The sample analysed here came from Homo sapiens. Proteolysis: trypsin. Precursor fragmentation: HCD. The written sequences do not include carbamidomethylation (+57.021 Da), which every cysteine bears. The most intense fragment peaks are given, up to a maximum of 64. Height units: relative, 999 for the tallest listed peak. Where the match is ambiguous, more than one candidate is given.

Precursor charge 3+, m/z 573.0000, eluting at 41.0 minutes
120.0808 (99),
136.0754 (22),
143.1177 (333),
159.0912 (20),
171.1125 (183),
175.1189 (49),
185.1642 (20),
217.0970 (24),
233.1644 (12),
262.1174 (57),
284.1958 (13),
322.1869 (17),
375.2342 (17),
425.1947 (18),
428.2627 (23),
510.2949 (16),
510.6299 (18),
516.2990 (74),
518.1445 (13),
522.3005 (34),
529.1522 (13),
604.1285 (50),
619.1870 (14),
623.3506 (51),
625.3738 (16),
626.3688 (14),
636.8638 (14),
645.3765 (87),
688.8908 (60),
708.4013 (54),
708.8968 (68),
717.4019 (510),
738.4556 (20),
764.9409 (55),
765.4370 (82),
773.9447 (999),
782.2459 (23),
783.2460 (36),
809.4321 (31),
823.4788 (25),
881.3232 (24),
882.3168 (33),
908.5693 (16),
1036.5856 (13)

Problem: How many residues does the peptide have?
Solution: Number of residues: 15.

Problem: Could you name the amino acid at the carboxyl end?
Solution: Arginine, symbol R.

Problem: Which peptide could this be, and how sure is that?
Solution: AVLGSPRVKWTFLSR, very strong, 99%

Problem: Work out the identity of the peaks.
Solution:
imm. F 120.0808
a2 143.1177
imm. W 159.0912
b2 171.1125
y1 175.1189
b3 284.1958
y3 375.2342
y13^3 516.2990
y4 522.3005
y5 623.3506
y10-17^2 636.8638
y10^2 645.3765
y11^2 688.8908
y12-18^2 708.4013
y12-18^2 isotope 708.8968
y12^2 717.4019
y13-18^2 764.9409
y13-17^2 765.4370
y13^2 773.9447
y6 809.4321
y14^2 823.4788
b9 908.5693
y8 1036.5856